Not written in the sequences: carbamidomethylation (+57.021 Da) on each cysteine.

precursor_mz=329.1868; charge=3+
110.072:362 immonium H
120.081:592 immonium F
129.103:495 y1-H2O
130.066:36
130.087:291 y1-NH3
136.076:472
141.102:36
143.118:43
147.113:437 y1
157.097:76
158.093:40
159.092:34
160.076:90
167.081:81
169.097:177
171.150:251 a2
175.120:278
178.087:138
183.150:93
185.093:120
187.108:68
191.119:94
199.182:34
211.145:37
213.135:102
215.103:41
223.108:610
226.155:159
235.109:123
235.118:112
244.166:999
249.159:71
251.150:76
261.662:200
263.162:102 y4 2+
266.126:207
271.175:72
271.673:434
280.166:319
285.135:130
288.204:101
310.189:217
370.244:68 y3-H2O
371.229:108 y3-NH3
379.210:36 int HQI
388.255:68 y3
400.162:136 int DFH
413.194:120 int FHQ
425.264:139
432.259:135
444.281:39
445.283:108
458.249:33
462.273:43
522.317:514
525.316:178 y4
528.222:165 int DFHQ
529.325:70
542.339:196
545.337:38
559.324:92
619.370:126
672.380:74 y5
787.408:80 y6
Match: VVDFHQIK
P(correct): 0.99
PTMs: none
Precursor mass error: -0.7 ppm
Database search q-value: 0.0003
Protein match: Purine transporter (NCU01882, V5IRE8)
Protein positions: 307-314
Protein's organism: Neurospora crassa
Neutral mass: 984.539 Da

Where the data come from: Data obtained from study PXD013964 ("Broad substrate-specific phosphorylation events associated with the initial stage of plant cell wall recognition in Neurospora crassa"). The specimen is from Neurospora crassa. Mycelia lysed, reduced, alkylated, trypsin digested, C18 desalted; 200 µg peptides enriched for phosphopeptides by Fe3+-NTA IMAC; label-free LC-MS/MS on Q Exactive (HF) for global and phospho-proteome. Conditions of this sample: strain: FGSC 2489; genotype: wild type; medium: Vogel's salts, pre-grown on 2% sucrose; treatment: D-xylose; dose: 2 mM; time: 2 minute. Proteolytic enzyme: trypsin.